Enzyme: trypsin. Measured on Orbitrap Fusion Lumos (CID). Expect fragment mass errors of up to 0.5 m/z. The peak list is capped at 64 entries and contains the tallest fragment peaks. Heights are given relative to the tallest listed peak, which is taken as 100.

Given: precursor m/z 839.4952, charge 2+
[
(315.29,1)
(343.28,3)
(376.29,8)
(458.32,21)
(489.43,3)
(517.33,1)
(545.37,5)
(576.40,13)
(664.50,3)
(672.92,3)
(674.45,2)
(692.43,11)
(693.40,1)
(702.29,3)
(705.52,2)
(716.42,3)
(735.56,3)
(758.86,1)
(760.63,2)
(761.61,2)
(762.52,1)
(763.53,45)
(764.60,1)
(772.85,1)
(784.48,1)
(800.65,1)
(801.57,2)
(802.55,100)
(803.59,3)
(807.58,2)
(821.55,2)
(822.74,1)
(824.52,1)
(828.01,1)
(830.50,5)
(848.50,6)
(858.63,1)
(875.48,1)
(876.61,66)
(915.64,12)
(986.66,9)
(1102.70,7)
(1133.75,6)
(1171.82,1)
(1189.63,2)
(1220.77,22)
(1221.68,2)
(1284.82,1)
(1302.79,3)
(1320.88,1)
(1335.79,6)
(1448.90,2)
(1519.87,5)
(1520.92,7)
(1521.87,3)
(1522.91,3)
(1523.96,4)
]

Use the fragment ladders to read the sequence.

The neutral mass is 1676.976 Da for the 2+ precursor at m/z 839.4952.

The y ladder begins at 19.018 (water plus a proton) and is read from the C-terminus:
y1 376.29: +357.27 = K(+229.16)
y2 489.43: +113.14 = L/I
y3 576.40: +86.97 = S
y4 705.52: +129.12 = E
y5 802.55: +97.03 = P
y6 915.64: +113.09 = L/I
y7 986.66: +71.02 = A
y8 1133.75: +147.09 = F
y9 1220.77: +87.02 = S
y10 1335.79: +115.02 = D
Remainder from the last y ion to MH+: 342.19 = L/I with the terminal +229.16

b series (read from the N-terminus; start 1.007, a proton):
b1 343.28: +342.27 = L/I with the terminal +229.16
b2 458.32: +115.04 = D
b3 545.37: +87.05 = S
b4 692.43: +147.06 = F
b5 763.53: +71.10 = A
b6 876.61: +113.08 = L/I
b8 1102.70: +226.09 = tentatively E + P, or L/I + L/I, order unknown
b10 1302.79: +200.09 = tentatively A + E, or L/I + S, or T + V, order unknown
Between the last b ion and the whole peptide (MH+ - H2O): 357.18 = K(+229.16)

matched_peptide = (tmt)-LDSFAIPESLK(tmt); calculated_mass = 1676.975 Da. The steps do not tell L from I, so the letters chosen there are not shown by the ladders.

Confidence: 0.99
Interpreted peaks:
y1 376.29
y2 489.43
y3 576.40
y4 705.52
y5 802.55
y6 915.64
y7 986.66
y8 1133.75
y9 1220.77
y10 1335.79
b1 343.28
b2 458.32
b3 545.37
b4 692.43
b5 763.53
b6 876.61
b8 1102.70
b10 1302.79
b4-H2O 674.45
a1 315.29
a4 664.50
a5 735.56
a6 848.50
precursor-H2O 2+ 830.50
b4 13C 693.40
b5 13C 764.60
y5 13C 803.59
y9 13C 1221.68